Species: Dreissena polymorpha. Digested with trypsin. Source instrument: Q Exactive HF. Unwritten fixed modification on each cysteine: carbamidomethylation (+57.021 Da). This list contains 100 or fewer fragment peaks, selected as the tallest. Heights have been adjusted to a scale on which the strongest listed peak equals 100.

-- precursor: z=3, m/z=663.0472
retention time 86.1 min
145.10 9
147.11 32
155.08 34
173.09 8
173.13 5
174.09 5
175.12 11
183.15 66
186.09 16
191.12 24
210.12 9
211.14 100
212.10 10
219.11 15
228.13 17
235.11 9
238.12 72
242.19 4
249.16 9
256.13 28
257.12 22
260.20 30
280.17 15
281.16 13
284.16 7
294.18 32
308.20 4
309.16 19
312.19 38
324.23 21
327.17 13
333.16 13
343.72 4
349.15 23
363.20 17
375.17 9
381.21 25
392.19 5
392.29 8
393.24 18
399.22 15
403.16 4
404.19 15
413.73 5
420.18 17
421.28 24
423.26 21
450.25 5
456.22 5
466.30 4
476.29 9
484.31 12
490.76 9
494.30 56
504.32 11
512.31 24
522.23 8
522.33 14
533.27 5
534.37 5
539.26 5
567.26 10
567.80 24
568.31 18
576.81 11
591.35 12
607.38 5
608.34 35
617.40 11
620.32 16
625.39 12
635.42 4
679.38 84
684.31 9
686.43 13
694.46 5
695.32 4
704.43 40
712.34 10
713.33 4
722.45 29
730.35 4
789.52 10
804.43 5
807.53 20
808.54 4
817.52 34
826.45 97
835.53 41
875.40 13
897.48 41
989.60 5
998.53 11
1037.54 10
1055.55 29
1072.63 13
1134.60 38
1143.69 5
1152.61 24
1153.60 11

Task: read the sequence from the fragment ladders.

At charge 3+, a precursor m/z of 663.0472 gives a neutral mass of 1986.120 Da.

y series, read from the C-terminus, starting from water plus a proton (19.018):
y1 147.11: +128.09 = K
y2 260.20: +113.09 = L/I
y3 423.26: +163.06 = Y
y4 494.30: +71.04 = A
y5 608.34: +114.04 = N
y6 679.38: +71.04 = A
y7 826.45: +147.07 = F
y8 897.48: +71.03 = A
y9 998.53: +101.05 = T
y10 1055.55: +57.02 = G
y11 1152.61: +97.06 = P
From the final y ion to the whole peptide (MH+): 834.52 = unidentified residues

b series, read from the N-terminus, beginning at a proton (1.007):
b2 211.14: +210.13 = a gap that could be L/I + P
b3 324.23: +113.09 = L/I
b4 421.28: +97.05 = P
b5 534.37: +113.09 = L/I
b6 635.42: +101.05 = T
b7 722.45: +87.03 = S
b8 835.53: +113.08 = L/I
b10 989.60: +154.07 = a gap that could be G + P

Sequence with mass gaps: [210.13]LPLTSLPGTAFANAYLK. Each L may be isoleucine.

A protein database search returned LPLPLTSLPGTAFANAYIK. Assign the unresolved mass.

LP weighs 210.137, for the gap of 210.13.
Total: 1986.119 Da calculated, 1986.120 Da from the precursor.

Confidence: 0.99
Matched peaks: 145.10 is TA-CO internal, 147.11 is y1, 155.08 is PG internal, 173.09 is TA internal, 183.15 is a2, 186.09 is AN internal, 191.12 is AF-CO internal, 211.14 is b2, 219.11 is AF internal, 235.11 is AY internal, 238.12 is PGT-H2O internal, 242.19 is y2-H2O, 256.13 is PGT internal, 257.12 is ANA internal, 260.20 is y2, 294.18 is PLT-H2O internal, 308.20 is PLP internal, 312.19 is PLT internal, 324.23 is b3, 327.17 is PGTA internal, 333.16 is FAN internal, 349.15 is NAY internal, 399.22 is PLTS internal, 404.19 is AFAN internal, 413.73 is y7++, 420.18 is ANAY internal, 421.28 is b4, 423.26 is y3, 476.29 is y4-H2O, 490.76 is y9-H2O++, 494.30 is y4, 512.31 is PLTSL internal, 522.33 is PLPLT internal, 534.37 is b5, 567.80 is y11-H2O++, 576.81 is y11++, 608.34 is y5, 617.40 is b6-H2O, 635.42 is b6, 679.38 is y6, 704.43 is b7-H2O, 722.45 is b7, 807.53 is a8, 817.52 is b8-H2O, 826.45 is y7, 835.53 is b8, 897.48 is y8, 989.60 is b10, 998.53 is y9, 1037.54 is y10-H2O, 1055.55 is y10, 1072.63 is b11-H2O, 1134.60 is y11-H2O, 1143.69 is b12-H2O, 1152.61 is y11